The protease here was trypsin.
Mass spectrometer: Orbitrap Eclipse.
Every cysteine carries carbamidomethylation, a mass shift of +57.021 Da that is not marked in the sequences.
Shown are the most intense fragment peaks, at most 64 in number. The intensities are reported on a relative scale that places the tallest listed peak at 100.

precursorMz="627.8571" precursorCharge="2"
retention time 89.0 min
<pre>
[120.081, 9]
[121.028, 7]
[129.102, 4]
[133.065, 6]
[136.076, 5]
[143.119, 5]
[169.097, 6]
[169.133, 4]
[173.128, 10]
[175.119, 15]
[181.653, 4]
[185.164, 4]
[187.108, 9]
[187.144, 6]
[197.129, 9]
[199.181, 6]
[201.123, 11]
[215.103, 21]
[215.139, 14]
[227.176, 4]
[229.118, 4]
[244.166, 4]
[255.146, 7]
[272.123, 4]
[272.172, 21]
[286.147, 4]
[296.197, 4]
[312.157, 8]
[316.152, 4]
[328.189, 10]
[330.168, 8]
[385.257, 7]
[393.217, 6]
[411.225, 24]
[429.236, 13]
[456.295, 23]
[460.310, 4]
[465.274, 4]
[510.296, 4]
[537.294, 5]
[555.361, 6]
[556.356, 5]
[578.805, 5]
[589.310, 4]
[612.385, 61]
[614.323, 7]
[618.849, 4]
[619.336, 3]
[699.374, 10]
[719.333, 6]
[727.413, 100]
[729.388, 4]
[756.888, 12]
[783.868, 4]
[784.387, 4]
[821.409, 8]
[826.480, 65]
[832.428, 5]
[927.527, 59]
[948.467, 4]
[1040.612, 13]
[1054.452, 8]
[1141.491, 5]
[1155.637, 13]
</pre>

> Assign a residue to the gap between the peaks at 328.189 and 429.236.
For a gap of 101.047, the match is threonine (T), with residue mass 101.048.

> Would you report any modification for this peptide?
None.

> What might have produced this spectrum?
VDLTVDGVALPR
Certainty: 99%
Other possibilities: -

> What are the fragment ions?
173.128  int(TV-CO)
175.119  y1+
187.108  a2+
187.144  int(LT-CO)
197.129  int(LT-H2O)
201.123  int(TV)
215.103  b2+
215.139  int(LT)
229.118  int(DL)
255.146  y2-NH3+
272.123  int(VDG)
272.172  y2+
312.157  int(DLT-H2O)
316.152  int(TVD)
328.189  b3+
330.168  int(DLT)
385.257  y3+
411.225  b4-H2O+
429.236  b4+
456.295  y4+
510.296  b5-H2O+
555.361  y5+
612.385  y6+
618.849  parent-H2O++
727.413  y7+
826.480  y8+
927.527  y9+
1040.612  y10+
1155.637  y11+

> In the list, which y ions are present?
y1, y2, y3, y4, y5, y6, y7, y8, y9, y10 and y11.

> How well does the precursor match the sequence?
The computed m/z is 627.8563; the error is therefore +1.4 ppm.

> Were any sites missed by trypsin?
It has none.